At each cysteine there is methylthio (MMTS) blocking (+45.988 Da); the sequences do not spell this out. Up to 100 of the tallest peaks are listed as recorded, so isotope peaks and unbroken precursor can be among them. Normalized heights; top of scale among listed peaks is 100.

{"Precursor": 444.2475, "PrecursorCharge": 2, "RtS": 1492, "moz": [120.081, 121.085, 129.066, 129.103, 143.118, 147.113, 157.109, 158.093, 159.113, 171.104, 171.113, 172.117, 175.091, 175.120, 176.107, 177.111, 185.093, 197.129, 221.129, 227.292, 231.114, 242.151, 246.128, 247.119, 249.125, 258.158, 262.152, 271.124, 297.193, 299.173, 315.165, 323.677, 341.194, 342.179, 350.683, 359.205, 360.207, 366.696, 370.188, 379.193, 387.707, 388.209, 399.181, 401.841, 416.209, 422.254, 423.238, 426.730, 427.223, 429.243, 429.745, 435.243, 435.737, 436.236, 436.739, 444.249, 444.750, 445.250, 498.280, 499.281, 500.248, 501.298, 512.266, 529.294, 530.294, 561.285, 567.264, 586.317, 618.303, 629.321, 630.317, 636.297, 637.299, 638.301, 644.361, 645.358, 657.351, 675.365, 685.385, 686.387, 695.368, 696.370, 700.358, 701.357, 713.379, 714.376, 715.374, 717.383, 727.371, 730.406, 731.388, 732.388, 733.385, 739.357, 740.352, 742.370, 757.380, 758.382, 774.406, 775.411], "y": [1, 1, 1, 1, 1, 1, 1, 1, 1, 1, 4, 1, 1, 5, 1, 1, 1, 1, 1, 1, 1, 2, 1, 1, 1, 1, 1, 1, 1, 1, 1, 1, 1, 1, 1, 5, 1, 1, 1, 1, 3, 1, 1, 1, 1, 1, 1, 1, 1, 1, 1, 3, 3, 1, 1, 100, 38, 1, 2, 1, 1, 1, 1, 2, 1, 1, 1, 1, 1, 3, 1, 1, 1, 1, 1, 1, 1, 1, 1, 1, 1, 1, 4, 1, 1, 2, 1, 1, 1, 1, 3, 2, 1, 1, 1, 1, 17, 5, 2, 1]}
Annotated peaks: y(1) +R = 175.120 | y(2) +S = 262.152 | y(3) +P = 359.205 | y(4)++ +R = 258.158 | y(5)++ +M = 323.677 | y(6) +A = 717.383 | y(7) +G = 774.406 | y(7)++ = 387.707 | b(2) +IG = 171.113 | b(3) +A = 242.151 | b(5) +MR = 529.294 | b(7) +PS = 713.379 | y(1)-H2O = 157.109 | y(1)-NH3 = 158.093 | y(3)-H2O = 341.194 | y(3)-NH3 = 342.179 | y(4)-NH3 = 498.280 | y(5)-NH3 = 629.321 | y(5)-NH3++ = 315.165 | y(6)-NH3 = 700.358 | y(6)-NH3++ = 350.683 | y(7)-NH3 = 757.380 | y(7)-NH3++ = 379.193 | b(5)-NH3 = 512.266 | b(7)-H2O = 695.368 | a(2) = 143.118 | a(5) = 501.298 | a(7) = 685.385 | parent-H2O++ = 435.243 | parent-NH3++ = 435.737 | parent++ = 444.249 | internal GA = 129.066 | internal PS = 185.093 | internal GAMR = 416.209 | b(2) isotope = 172.117 | y(3) isotope = 360.207 | y(7)++ isotope = 388.209 | parent-NH3++ isotope = 436.236 | parent-NH3++ 2nd isotope = 436.739 | parent++ isotope = 444.750 | parent++ 2nd isotope = 445.250 | y(4)-NH3 isotope = 499.281 | b(5) isotope = 530.294 | a(7) isotope = 686.387 | b(7)-H2O isotope = 696.370 | y(6)-NH3 isotope = 701.357 | y(7)-NH3 isotope = 758.382 | y(7) isotope = 775.411
Putative IDs:
1. IGAMRPSR	99%
PTMs: none | Molecular formula: C36H66N14O10S | Monoisotopic mass: 886.4807 Da | Share of listed intensity explained: 88% | Backbone bonds with an ion: 7 of 7 | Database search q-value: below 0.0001 | Order not fixed by the main ion series: none

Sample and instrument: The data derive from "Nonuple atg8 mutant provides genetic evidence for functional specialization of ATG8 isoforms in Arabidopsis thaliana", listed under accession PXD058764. This sample is of Arabidopsis thaliana origin. Conditions of this sample: strain: Col-0; material: seedlings, 7-day-old; extract: streptavidin pull-down of biotinylated proteins, on-bead trypsin digest. Protein cleavage by trypsin. Fragmentation: HCD; instrument: Orbitrap Exploris 480.